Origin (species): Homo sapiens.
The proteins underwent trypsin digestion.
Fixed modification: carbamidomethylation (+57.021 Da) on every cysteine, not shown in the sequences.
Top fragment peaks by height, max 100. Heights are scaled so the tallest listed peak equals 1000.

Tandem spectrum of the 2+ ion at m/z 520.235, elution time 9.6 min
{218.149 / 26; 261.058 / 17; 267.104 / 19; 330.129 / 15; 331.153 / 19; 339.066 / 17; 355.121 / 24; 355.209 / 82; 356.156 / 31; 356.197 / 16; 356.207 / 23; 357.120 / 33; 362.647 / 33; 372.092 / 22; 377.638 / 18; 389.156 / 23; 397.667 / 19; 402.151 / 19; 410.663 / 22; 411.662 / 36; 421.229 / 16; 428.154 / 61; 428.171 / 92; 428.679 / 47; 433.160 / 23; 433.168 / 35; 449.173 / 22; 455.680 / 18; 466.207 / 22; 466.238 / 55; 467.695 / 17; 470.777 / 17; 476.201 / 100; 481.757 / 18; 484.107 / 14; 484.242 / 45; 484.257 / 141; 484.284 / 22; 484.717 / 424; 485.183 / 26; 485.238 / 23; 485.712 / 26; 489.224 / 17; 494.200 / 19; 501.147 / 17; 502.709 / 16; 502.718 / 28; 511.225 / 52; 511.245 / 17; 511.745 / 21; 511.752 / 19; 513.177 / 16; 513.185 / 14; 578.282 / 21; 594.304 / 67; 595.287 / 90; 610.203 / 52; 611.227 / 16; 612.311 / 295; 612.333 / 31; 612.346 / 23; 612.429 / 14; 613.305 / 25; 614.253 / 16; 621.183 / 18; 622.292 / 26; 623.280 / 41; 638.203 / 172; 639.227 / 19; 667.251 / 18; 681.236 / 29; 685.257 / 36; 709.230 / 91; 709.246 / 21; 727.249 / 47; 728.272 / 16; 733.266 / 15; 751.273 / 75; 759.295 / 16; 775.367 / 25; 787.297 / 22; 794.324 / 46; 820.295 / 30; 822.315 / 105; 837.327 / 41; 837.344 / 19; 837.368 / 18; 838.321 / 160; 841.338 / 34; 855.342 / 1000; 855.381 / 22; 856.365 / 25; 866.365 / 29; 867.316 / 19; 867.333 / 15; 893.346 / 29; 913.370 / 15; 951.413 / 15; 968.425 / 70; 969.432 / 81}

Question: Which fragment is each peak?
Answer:
218.149: y2
355.209: y3
357.120: int. LY[Phospho]
372.092: int. Y[Phospho]Q
411.662: b6^2
428.154: b3
428.171: y6^2
466.207: int. QEHA
466.238: y4-H2O
476.201: y7-NH3^2
484.257: y4
484.717: y7^2
511.225: precursor-H2O^2
594.304: y5-H2O
595.287: y5-NH3
612.311: y5
667.251: b5-H2O
685.257: b5
794.324: a6
822.315: b6
837.327: y6-H2O
838.321: y6-NH3
855.342: y6
893.346: b7
951.413: y7-NH3
968.425: y7
969.432: y7 13C

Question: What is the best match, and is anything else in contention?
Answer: ALY[Phospho]QEHAK
ID confidence: 99%

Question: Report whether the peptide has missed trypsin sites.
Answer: No.